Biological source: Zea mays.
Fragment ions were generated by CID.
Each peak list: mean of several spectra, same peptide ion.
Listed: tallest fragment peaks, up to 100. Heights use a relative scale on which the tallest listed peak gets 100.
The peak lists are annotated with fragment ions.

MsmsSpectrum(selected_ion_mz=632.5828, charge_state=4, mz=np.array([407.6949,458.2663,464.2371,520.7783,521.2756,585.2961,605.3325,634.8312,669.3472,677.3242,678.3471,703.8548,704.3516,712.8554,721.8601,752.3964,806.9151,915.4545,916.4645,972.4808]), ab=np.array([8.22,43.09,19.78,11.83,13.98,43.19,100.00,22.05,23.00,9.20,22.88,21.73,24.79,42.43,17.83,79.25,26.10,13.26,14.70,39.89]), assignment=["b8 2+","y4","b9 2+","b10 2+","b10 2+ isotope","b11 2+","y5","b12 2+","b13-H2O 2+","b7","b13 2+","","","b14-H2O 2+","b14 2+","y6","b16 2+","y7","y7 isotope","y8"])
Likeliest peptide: HNVPAGTHLIEVSSIGYFFSPVR
Estimated confidence: 0.99
PTMs: none; Monoisotopic mass: 2526.3019 Da; Order taken from the database: H1-T7, S20-R23